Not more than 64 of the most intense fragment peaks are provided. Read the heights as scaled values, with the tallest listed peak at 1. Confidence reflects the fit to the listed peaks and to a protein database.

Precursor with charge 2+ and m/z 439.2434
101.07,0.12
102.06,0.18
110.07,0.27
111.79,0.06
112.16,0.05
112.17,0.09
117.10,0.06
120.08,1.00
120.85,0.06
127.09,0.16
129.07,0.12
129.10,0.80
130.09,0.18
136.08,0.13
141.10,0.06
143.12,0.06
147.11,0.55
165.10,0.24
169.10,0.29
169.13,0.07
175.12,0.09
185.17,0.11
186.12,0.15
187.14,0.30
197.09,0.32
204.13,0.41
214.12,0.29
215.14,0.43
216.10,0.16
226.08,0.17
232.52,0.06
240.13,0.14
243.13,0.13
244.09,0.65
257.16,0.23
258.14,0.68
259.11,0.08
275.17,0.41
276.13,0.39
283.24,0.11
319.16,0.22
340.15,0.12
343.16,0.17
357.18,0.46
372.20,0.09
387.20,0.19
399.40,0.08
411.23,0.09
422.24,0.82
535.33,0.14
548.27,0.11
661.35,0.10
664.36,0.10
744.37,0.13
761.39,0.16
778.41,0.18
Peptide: VNEIFQK (confidence 99%)
Mods: none; Monoisotopic mass: 876.4705 Da; Backbone bonds with an ion: 6 of 6; From protein: Membrane lipoprotein TmpC (TPE_1411, S6A3W3); Neutral mass: 876.472 Da; Stretches of unproven order: none
Ion assignments: Imm-F 120.08, y(3) 422.24, y(1)-H2O 129.10, y(2)-NH3 258.14, y(1) 147.11, int. NEI 357.18, y(2) 275.17, b(2)-NH3 197.09, b(2) 214.12, y(2)-H2O 257.16, Imm-E 102.06, y(6) 778.41, y(1)-NH3 130.09, b(3) 343.16, y(6)-NH3 761.39, a(2) 186.12, y(4) 535.33, Imm-Q 101.07, y(5) 664.36

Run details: Sample details: organism: Treponema pedis; material: cell pellet. Proteolysis was carried out with trypsin. Data acquired on Q Exactive.